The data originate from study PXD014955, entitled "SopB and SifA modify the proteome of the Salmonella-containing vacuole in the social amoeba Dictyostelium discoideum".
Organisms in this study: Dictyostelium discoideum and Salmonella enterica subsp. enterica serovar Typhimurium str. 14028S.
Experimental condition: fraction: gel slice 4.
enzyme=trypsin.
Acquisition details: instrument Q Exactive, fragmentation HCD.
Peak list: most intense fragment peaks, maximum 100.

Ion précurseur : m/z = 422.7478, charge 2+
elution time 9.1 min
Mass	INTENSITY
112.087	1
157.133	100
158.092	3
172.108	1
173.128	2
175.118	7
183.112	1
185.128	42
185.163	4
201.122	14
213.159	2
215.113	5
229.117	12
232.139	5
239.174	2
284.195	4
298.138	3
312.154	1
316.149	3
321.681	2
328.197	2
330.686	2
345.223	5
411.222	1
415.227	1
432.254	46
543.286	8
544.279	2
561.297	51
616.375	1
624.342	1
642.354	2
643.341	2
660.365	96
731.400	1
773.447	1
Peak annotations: 175.118 -> y1, 232.139 -> y2, 345.223 -> y3, 432.254 -> y4, 561.297 -> y5, 660.365 -> y6, 330.686 -> y6²⁺, 773.447 -> y7, 185.128 -> b2, 284.195 -> b3, 158.092 -> y1-NH3, 215.113 -> y2-NH3, 328.197 -> y3-NH3, 415.227 -> y4-NH3, 543.286 -> y5-H2O, 642.354 -> y6-H2O, 643.341 -> y6-NH3, 321.681 -> y6-H2O²⁺, 157.133 -> a2, 173.128 -> SI-CO internal, 183.112 -> SI-H2O internal, 185.163 -> IV-CO internal, 201.122 -> SI internal, 213.159 -> IV internal, 229.117 -> VE internal, 298.138 -> VES-H2O internal, 316.149 -> VES internal, 112.087 -> imm. R-NH3
Proposed peptides:
1. AIVESIGR | 99%
Mods: none; Formula: C36H65N11O12; Error: -0.4 ppm; Matched intensity: 97%; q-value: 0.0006; From protein: Major vault protein alpha (mvpA, P34118); Stretches of unproven order: none